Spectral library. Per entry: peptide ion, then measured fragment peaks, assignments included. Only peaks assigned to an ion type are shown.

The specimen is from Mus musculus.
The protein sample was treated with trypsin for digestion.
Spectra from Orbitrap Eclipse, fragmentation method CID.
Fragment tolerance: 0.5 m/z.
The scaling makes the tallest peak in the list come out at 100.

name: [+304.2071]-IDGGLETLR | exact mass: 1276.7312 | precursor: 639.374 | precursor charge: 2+
389.3 , 14.0 y(3)
418.3 , 11.9 b(1)
533.5 , 71.3 b(2)
630.3 , 18.1 precursor-H2O 2+
647.4 , 4.4 b(4)
745.5 , 100.0 y(7)
746.3 , 6.9 y(7) iso1
760.4 , 13.3 b(5)
860.4 , 29.7 y(8)
861.4 , 4.3 y(8) iso1
889.5 , 29.5 b(6)
972.6 , 8.5 b(7)-H2O
973.6 , 2.9 b(7)-H2O iso1
990.6 , 14.2 b(7)
1085.7 , 6.9 b(8)-H2O
1103.6 , 15.9 b(8)
END
Chance of being right: 0.99